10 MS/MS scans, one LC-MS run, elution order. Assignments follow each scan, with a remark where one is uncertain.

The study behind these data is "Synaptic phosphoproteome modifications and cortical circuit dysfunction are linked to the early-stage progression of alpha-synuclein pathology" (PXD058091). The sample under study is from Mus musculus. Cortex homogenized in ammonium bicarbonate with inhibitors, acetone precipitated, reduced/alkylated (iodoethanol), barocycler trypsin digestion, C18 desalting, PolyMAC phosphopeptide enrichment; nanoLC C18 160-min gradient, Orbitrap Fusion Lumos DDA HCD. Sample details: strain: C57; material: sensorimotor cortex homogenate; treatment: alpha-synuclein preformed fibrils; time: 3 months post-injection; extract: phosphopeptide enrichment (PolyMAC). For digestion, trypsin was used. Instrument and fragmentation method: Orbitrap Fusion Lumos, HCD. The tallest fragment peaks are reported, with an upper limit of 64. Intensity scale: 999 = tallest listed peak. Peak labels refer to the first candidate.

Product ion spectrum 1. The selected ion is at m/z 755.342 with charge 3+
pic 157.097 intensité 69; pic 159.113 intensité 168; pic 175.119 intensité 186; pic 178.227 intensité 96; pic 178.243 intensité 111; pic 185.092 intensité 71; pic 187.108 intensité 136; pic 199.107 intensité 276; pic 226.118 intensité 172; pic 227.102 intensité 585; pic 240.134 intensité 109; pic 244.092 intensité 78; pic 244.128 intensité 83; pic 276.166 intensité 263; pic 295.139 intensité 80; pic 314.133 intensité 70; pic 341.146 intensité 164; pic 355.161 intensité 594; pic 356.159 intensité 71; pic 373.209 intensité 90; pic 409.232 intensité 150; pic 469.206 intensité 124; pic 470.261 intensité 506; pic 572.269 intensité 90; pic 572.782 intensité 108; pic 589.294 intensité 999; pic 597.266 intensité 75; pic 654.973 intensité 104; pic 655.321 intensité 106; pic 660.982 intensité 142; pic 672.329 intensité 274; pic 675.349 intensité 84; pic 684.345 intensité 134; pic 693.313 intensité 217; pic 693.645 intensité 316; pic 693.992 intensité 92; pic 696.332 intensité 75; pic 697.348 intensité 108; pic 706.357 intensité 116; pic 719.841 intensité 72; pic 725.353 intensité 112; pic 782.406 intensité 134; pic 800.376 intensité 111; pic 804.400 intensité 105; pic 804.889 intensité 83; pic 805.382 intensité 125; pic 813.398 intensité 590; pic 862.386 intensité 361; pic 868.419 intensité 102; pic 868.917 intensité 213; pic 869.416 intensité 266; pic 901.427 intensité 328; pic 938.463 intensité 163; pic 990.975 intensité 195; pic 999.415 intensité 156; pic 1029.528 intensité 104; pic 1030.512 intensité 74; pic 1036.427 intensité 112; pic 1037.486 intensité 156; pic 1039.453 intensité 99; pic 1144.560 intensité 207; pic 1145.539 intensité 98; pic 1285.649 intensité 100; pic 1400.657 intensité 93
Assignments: y_1 = 175.12; y_2 = 276.17; y_5 = 589.29; y_8 = 999.42; y_14 2+ = 862.39; y_17 3+ = 693.31; b_2 = 187.11; y_5-NH3 = 572.27; y_6-H3PO4 = 672.33; y_9-H3PO4 = 1029.53; y_11-H3PO4 = 1285.65; y_14-H3PO4 2+ = 813.40; a_2 = 159.11; internal SPE = 314.13; internal PQD = 341.15; internal PEQ = 355.16; internal QPQD = 469.21; internal PQDQQ = 597.27; internal PQDQQK = 725.35; y_17 3+ M+1 = 693.65
Candidate peptides:
#1 VSPEQPQDQQKTQT(+79.97)PSETR [high, 98%]

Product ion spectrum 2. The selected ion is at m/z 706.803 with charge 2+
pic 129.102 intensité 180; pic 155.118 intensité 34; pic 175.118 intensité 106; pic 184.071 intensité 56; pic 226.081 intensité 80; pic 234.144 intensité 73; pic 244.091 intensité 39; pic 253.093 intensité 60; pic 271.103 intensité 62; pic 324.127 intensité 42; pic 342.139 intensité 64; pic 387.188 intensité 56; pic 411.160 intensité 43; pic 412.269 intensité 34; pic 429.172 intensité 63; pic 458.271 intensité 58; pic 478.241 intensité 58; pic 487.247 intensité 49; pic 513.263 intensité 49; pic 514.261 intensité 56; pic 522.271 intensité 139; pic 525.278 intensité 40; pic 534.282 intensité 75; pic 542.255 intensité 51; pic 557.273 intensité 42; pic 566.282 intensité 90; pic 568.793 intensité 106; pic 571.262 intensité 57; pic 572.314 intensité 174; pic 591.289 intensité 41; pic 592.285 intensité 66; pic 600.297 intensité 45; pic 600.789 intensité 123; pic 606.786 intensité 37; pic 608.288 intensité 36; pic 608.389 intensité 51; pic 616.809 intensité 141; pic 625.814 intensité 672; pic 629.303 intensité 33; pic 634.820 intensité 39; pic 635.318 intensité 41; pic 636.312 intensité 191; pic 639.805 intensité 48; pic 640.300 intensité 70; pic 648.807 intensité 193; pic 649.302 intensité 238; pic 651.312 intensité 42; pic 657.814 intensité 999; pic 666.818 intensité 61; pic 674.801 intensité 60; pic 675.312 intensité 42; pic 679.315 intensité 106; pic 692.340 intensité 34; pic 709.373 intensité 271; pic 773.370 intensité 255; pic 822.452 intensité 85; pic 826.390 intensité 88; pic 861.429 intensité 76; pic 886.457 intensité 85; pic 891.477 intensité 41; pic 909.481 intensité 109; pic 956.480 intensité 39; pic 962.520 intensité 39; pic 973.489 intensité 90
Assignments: y_1 = 175.12; y_4 = 522.27; y_5 = 636.31; y_6 = 773.37; y_6 2+ = 387.19; y_7 = 886.46; y_8 = 973.49; y_8 2+ = 487.25; y_10 2+ = 566.28; y_4-CH4SO = 458.27; y_5-CH4SO = 572.31; y_6-CH4SO = 709.37; y_7-CH4SO = 822.45; y_8-H2O 2+ = 478.24; y_9-NH3 2+ = 514.26; y_10-CH4SO 2+ = 534.28; y_10-H2O 2+ = 557.27; y_11-H3PO4 2+ = 600.79; y_12-H3PO4 2+ = 629.30; b_3-H3PO4 = 184.07; b_4-H3PO4 = 271.10; b_5-H3PO4 = 342.14; b_6-H3PO4 = 429.17; b_7-H3PO4 = 542.26; b_8-H3PO4 = 679.32; precursor-H3PO4 2+ = 657.81; precursor-CH4SO 2+ = 674.80
Candidate peptides:
#1 GGS(+79.97)SASLHNSLM(+15.99)R [low, 55%]
#2 GGSS(+79.97)ASLHNSLM(+15.99)R [low, 40%]
The doubt is over which residue is modified.

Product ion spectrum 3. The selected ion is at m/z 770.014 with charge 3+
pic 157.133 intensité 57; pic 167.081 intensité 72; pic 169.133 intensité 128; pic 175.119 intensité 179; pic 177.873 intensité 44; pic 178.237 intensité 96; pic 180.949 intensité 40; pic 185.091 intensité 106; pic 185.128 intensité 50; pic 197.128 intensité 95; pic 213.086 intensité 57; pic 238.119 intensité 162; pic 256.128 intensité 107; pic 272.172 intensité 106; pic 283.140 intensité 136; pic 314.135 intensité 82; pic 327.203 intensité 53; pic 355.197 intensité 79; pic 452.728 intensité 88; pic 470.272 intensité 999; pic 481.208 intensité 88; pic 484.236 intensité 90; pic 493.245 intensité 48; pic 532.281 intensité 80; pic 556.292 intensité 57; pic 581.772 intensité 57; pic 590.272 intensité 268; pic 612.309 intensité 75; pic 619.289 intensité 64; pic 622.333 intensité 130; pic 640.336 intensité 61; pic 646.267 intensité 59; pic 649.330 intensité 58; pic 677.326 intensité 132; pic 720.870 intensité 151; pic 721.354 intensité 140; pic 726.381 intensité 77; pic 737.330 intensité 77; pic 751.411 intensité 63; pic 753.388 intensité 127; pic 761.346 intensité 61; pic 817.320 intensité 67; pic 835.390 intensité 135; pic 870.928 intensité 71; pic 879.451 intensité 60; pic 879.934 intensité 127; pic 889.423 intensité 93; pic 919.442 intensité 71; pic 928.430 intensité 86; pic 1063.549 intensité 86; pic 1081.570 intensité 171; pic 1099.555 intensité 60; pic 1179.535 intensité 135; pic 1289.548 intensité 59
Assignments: y_1 = 175.12; y_4 = 470.27; y_8 2+ = 484.24; y_10 = 1179.54; y_10 2+ = 590.27; b_2 = 197.13; b_4 = 355.20; y_6-H3PO4 = 640.34; y_10-H3PO4 = 1081.57; y_17-H3PO4 2+ = 928.43; b_9-H3PO4 = 835.39; a_2 = 169.13; a_4 = 327.20; internal PS-H2O = 167.08; internal PS = 185.09; internal PD = 213.09; internal PSA-H2O = 238.12; internal PSA = 256.13; internal PGQ = 283.14; internal PDT = 314.14
Candidate peptides:
#1 VPSAPGQES(+79.97)PVPDTKST(+79.97)PPTR [low, 40%]
#2 VPSAPGQES(+79.97)PVPDTKS(+79.97)TPPTR [low, 40%]
#3 VPSAPGQES(+79.97)PVPDT(+79.97)KSTPPTR [very low, 5%]
The doubt is over which residue is modified.

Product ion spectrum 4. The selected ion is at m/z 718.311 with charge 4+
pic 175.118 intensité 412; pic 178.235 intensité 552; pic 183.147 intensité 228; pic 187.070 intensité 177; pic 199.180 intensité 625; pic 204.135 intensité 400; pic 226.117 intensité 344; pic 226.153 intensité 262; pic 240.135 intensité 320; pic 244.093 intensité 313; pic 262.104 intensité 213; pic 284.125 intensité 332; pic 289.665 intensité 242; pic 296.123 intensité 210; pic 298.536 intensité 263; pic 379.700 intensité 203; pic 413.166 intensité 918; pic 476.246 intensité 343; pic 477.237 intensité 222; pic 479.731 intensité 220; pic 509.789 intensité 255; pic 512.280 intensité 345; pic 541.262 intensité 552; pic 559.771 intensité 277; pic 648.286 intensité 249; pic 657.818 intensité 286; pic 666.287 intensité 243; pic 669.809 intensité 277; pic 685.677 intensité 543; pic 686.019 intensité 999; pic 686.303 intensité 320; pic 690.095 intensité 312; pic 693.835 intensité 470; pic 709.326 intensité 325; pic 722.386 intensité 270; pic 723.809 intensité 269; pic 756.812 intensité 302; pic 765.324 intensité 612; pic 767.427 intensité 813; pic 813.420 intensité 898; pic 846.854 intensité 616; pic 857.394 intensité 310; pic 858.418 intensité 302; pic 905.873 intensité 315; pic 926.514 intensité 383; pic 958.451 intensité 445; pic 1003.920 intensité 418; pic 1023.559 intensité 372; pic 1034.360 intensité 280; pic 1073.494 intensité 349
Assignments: y_2 = 262.10; y_4 = 477.24; y_7 = 857.39; y_8 = 958.45; y_8 2+ = 479.73; y_9 = 1073.49; y_11 2+ = 666.29; y_12 2+ = 723.81; b_7 = 767.43; y_2-H2O = 244.09; y_13-H3PO4 2+ = 765.32; y_14-H3PO4 2+ = 846.85; a_2 = 199.18; internal PGE = 284.13; internal PGEE = 413.17
Candidate peptides:
#1 LLKPGEEPSEYT(+79.97)DEEDTKDHSKQD [medium, 70%]
#2 LLKPGEEPSEY(+79.97)TDEEDTKDHSKQD [very low, 10%]
#3 LLKPGEEPS(+79.97)EYTDEEDTKDHSKQD [very low, 5%]
The doubt is over which residue is modified.

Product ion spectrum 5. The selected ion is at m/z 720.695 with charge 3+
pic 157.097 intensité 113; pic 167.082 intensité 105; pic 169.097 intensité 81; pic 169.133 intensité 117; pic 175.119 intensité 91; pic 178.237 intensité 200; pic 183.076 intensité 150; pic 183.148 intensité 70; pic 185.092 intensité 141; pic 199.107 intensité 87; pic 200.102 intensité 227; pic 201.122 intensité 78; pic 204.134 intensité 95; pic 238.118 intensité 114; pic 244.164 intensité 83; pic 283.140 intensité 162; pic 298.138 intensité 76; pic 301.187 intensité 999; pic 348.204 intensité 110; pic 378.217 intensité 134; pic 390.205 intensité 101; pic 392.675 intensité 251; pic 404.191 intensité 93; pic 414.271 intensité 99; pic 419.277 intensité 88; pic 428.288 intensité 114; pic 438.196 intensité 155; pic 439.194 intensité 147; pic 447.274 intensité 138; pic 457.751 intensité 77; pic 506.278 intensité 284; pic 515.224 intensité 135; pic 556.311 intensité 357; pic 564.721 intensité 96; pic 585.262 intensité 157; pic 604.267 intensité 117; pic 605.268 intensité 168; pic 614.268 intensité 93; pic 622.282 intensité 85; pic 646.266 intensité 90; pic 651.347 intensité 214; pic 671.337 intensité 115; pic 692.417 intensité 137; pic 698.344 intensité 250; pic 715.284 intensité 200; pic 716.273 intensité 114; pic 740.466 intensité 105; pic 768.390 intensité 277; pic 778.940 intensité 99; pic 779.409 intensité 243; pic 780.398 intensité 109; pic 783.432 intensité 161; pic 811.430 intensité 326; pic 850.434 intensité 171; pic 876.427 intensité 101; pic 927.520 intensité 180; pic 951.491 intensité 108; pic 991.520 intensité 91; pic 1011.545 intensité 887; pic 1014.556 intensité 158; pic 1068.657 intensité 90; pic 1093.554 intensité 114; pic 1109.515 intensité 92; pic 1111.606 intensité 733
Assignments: y_2 = 204.13; y_3 = 301.19; y_4 = 414.27; y_10 = 927.52; y_11 = 1014.56; y_12 = 1111.61; y_12 2+ = 556.31; b_2 = 200.10; b_2-NH3 = 183.08; b_7-H3PO4 = 651.35; b_8-H3PO4 = 779.41; b_9-H3PO4 = 850.43; b_10-H3PO4 = 951.49
Candidate peptides:
#1 AQSVS(+79.97)PVQATPSGGSAQLLPGK [medium, 75%]
#2 AQS(+79.97)VSPVQATPSGGSAQLLPGK [very low, 15%]
The doubt is over which residue is modified.

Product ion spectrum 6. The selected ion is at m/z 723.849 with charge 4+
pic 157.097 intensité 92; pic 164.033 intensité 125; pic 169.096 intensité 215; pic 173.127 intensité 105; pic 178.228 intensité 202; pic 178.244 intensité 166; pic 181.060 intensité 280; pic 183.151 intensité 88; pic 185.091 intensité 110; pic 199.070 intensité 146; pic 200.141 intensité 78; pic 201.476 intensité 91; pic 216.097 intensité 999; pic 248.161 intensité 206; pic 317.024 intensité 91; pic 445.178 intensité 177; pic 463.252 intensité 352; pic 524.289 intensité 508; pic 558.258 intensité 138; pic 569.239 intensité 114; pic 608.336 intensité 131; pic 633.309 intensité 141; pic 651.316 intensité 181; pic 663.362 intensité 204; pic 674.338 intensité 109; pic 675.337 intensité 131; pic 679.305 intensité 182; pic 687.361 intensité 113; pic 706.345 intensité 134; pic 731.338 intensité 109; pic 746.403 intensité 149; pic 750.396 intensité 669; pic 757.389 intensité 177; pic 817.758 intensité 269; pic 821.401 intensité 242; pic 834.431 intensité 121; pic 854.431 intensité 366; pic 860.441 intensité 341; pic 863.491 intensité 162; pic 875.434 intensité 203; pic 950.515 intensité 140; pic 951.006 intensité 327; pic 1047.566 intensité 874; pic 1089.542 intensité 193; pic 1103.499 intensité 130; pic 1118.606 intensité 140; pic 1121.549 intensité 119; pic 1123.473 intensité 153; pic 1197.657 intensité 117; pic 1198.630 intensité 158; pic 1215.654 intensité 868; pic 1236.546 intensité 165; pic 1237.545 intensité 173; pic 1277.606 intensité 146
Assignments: y_2 = 248.16; y_4 = 463.25; y_6 = 663.36; y_7 = 750.40; y_8 = 863.49; y_9 = 950.52; y_10 = 1047.57; y_10 2+ = 524.29; y_11 = 1118.61; y_12 = 1215.65; y_12 2+ = 608.34; y_18 2+ = 951.01; b_2 = 216.10; y_12-H2O = 1197.66; y_12-NH3 = 1198.63; b_2-NH3 = 199.07; internal PS-CO = 157.10; internal PA = 169.10; internal PS = 185.09; internal PSEM = 445.18; internal PSEML = 558.26
Candidate peptides:
#1 SQES(+79.97)LTEHPSEMLKPAPSISSISQTK [medium, 65%]
#2 SQESLT(+79.97)EHPSEMLKPAPSISSISQTK [very low, 20%]
The doubt is over which residue is modified.

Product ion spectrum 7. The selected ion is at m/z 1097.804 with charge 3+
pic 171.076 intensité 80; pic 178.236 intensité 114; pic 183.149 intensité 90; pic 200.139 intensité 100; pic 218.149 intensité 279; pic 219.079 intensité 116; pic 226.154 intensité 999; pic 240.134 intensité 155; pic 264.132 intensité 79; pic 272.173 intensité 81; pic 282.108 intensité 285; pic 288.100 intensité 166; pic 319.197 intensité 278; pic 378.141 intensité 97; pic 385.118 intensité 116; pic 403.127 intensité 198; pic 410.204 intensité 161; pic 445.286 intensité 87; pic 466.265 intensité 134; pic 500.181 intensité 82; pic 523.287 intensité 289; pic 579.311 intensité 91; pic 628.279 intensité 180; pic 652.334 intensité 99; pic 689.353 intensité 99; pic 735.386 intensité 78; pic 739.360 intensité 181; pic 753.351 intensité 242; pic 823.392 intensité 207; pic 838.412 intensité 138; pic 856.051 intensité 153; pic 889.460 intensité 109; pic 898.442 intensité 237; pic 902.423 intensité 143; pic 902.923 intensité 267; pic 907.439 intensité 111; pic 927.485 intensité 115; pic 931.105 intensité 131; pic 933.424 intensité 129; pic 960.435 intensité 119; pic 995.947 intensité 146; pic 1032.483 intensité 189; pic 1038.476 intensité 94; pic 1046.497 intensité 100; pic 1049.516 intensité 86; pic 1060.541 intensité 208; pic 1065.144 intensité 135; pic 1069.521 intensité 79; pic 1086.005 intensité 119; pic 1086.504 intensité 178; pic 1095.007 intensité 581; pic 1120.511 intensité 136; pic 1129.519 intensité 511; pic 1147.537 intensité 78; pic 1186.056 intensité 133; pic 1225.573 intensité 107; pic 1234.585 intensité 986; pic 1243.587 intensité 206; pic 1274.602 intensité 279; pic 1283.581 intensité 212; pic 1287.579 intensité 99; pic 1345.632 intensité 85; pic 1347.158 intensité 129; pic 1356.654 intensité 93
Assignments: y_2 = 218.15; y_3 = 319.20; y_4 = 466.27; y_5 = 523.29; y_6 = 652.33; y_7 = 739.36; y_8 = 902.42; y_11 = 1274.60; y_12 = 1345.63; y_15 2+ = 838.41; y_16 2+ = 902.92; y_17 2+ = 960.44; y_20 2+ = 1095.01; y_23 2+ = 1283.58; b_2 = 219.08; y_2-H2O = 200.14; y_20-H2O 2+ = 1086.01; y_20-NH3 2+ = 1086.50; y_21-H3PO4 2+ = 1129.52; y_22-H3PO4 2+ = 1186.06; y_23-H3PO4 2+ = 1234.59; y_25-H3PO4 2+ = 1347.16; b_3-H3PO4 = 288.10; b_4-H3PO4 = 403.13; b_5-H3PO4 = 500.18; b_6-H3PO4 = 628.28; precursor-H3PO4 3+ = 1065.14; internal PK = 226.15; internal PLS(+79.97) = 378.14
Candidate peptides:
#1 SMS(+79.97)DPKPLS(+79.97)PTADESSRAPFQYSEGFTAK [fairly high, 90%]
#2 S(+79.97)MSDPKPLS(+79.97)PTADESSRAPFQYSEGFTAK [very low, 5%]
The doubt is over which residue is modified.

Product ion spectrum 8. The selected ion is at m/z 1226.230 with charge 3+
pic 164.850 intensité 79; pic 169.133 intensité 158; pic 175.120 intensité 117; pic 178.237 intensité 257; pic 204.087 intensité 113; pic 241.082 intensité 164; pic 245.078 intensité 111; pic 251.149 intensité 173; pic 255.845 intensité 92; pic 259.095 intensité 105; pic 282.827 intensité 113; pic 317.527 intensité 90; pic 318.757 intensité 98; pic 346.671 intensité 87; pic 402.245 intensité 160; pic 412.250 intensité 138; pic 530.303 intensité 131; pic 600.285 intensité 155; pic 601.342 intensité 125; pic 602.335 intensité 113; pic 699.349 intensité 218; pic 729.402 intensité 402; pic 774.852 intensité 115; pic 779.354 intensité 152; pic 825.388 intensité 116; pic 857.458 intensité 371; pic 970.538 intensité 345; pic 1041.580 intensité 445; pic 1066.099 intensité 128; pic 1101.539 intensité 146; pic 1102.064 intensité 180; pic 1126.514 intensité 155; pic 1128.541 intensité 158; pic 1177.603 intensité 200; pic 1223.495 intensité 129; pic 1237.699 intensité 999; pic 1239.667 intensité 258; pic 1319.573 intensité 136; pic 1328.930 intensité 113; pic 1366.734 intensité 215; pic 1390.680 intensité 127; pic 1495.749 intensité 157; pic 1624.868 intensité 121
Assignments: y_1 = 175.12; y_3 = 402.25; y_4 = 530.30; y_5 = 601.34; y_6 = 729.40; y_7 = 857.46; y_8 = 970.54; y_9 = 1041.58; y_11 = 1237.70; y_12 = 1366.73; b_6 = 600.29; b_7 = 699.35; b_12 = 1223.50; b_9-H3PO4 = 825.39; internal ED = 245.08
Candidate peptides:
#1 RGNNSAVGS(+79.97)NADLTIEEDEEEEPVALQQAQQVR [fairly high, 85%]
#2 RGNNSAVGSNADLT(+79.97)IEEDEEEEPVALQQAQQVR [very low, 5%]
The doubt is over which residue is modified.

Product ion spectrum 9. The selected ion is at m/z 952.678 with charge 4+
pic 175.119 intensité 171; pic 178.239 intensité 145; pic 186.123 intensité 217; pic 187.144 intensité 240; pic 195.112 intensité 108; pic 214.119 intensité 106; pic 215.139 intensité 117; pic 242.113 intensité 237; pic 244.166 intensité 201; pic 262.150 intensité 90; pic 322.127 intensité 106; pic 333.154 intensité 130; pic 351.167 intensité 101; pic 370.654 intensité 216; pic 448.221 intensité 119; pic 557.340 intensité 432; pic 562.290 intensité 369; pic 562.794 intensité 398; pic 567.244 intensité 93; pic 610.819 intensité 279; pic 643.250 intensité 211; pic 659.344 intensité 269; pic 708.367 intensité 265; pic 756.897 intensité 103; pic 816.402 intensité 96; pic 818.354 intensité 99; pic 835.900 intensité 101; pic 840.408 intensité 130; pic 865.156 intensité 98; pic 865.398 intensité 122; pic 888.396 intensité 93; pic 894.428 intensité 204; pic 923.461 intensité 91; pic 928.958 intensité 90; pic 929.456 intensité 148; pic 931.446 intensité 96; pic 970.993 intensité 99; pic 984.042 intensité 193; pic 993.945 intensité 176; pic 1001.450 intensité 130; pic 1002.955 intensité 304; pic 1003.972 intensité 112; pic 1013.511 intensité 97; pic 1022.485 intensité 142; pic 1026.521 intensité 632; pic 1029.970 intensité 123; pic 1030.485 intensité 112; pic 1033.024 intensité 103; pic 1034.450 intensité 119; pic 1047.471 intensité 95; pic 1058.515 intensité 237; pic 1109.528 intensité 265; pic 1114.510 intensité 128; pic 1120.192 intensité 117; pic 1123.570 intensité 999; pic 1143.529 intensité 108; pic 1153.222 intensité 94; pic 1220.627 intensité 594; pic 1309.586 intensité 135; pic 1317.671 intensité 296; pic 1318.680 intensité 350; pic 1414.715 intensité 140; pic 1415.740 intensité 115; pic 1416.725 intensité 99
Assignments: y_1 = 175.12; y_5 = 557.34; y_9 = 1026.52; y_10 = 1123.57; y_10 2+ = 562.29; y_11 = 1220.63; y_11 2+ = 610.82; y_12 = 1317.67; y_12 2+ = 659.34; b_2 = 215.14; y_3-H2O 2+ = 186.12; a_2 = 187.14; a_3 = 244.17; internal PP = 195.11; internal PPNEE = 567.24; internal PPSS(+79.97)PP = 643.25; y_10 2+ M+1 = 562.79; y_12 M+1 = 1318.68
Candidate peptides:
#1 TLGS(+79.97)QSFNTSDSTMLTPPSS(+79.97)PPPPPPPNEEPATLR [very low, 10%]
#2 TLGSQS(+79.97)FNTSDSTMLTPPSS(+79.97)PPPPPPPNEEPATLR [very low, 5%]
#3 TLGSQSFNTSDSTMLT(+79.97)PPSS(+79.97)PPPPPPPNEEPATLR [very low, 5%]
#4 TLGS(+79.97)QSFNTSDSTMLT(+79.97)PPSSPPPPPPPNEEPATLR [very low, 5%]
The doubt is over which residue is modified.

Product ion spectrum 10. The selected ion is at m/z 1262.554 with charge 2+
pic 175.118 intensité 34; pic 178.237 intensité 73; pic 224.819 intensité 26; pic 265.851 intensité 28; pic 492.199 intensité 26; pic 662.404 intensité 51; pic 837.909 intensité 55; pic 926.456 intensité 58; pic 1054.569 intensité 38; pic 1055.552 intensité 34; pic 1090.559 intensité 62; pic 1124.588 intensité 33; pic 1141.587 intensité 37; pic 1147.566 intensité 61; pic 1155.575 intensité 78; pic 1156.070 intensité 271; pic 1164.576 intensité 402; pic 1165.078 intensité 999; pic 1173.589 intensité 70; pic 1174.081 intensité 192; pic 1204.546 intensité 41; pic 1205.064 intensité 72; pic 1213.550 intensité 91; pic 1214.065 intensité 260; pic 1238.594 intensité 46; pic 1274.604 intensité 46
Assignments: y_1 = 175.12; y_6 = 662.40; b_8 = 926.46; b_9 = 1054.57; y_10-H3PO4 = 1090.56; b_10-NH3 = 1204.55; b_11-H3PO4 = 1238.59; precursor-H3PO4 2+ = 1213.55
Candidate peptides:
#1 SLPELDRDKS(+79.97)DS(+79.97)ETEGLVFAR [low, 50%]
#2 SLPELDRDKS(+79.97)DSET(+79.97)EGLVFAR [very low, 25%]
#3 SLPELDRDKSDS(+79.97)ET(+79.97)EGLVFAR [very low, 5%]
The doubt is over which residue is modified.